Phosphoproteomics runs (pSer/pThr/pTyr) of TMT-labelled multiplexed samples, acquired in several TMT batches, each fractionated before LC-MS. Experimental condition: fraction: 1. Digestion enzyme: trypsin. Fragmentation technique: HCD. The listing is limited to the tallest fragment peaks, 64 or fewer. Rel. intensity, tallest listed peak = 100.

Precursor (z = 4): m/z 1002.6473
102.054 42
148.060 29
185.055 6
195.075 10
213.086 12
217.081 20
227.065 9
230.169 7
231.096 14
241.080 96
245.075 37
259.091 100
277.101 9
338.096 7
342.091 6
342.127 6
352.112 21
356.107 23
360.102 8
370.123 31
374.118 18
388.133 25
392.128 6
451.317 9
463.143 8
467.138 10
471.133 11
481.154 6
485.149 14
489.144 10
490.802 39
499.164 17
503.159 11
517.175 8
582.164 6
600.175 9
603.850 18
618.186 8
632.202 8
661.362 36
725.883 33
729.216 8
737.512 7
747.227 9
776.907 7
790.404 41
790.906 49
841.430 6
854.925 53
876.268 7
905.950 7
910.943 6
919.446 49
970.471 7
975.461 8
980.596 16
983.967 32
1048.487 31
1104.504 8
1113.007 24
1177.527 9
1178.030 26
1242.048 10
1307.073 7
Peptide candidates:
  (tmtpro)-K(tmtpro)NEPEDEEEEEEEEEEEDDEEEEEDEE [high]
Intensity explained: 69%
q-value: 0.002
Measured neutral mass: 4006.560 Da
Residues whose order the peaks leave open: N2-E3, P4-E5, E16-E24
Labelled peaks:
  259.091 y2-H2O
  854.925 b9(2+)
  919.446 b10(2+)
  790.906 b8(2+) 13C
  102.054 imm. E
  790.404 b8(2+)
  490.802 b3(2+)
  245.075 internal ED
  661.362 b6(2+)
  725.883 b7(2+)
  983.967 b11(2+)
  370.123 internal EEE-H2O
  1048.487 b12(2+)
  148.060 y1
  388.133 internal EEE
  1113.007 b13(2+)
  217.081 internal ED-CO
  603.850 b5(2+)
  374.118 y3-H2O
  980.596 b3
  503.159 y4-H2O
  489.144 internal EEDD
  1242.048 b15(2+)
  227.065 internal ED-H2O
  1177.527 b14(2+)
  277.101 y2
  632.202 y5-H2O
  517.175 internal EEEE
  360.102 internal EDD
  975.461 b11-NH3(2+)
  1104.504 b13-NH3(2+)
  737.512 b1
  342.091 internal EDD-H2O
  342.127 internal PED
  392.128 y3